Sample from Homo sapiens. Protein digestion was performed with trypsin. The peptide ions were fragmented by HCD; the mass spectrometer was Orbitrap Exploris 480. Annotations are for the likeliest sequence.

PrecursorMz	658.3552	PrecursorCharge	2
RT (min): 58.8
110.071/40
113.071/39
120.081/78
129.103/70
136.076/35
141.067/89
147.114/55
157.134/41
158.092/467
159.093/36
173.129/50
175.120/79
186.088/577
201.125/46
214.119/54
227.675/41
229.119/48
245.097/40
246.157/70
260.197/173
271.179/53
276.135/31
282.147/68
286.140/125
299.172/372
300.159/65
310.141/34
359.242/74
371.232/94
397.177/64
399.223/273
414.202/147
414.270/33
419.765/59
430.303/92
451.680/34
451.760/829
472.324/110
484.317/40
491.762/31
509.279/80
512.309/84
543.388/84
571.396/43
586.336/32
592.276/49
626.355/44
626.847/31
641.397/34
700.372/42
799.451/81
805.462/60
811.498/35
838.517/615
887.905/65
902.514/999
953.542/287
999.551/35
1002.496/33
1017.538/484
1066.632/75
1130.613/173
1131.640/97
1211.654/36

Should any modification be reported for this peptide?
Yes, it is modified: oxidation on M6.

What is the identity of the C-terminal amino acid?
Arginine [R].

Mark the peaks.
y1 +R 175.120
y2 +A 246.157
y3 +L 359.242
y4 +L 472.324
y5 +V 571.396
y7 +M(+15.99)S 805.462
y8 +P 902.514
y8++ 451.760
y9 +D 1017.538
y9++ 509.279
y10 +L 1130.613
b2 +NA 186.088
b3 +L 299.172
b4 +D 414.202
y6-NH3 641.397
y8-CH4SO 838.517
y8-CH4SO++ 419.765
y9-CH4SO 953.542
y10-CH4SO 1066.632
b3-NH3 282.147
b4-NH3 397.177
a2 158.092
a3 271.179
precursor-CH4SO++ 626.355
LD-CO internal 201.125
LD internal 229.119
PM(+15.99) internal 245.097

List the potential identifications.
NALDPM(+15.99)SVLLAR (confidence 99%)

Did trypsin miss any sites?
There are none.

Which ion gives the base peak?
m/z: 902.514 | Ion: y8 | Description: the last 8 residues (PMSVLLAR), charge 1+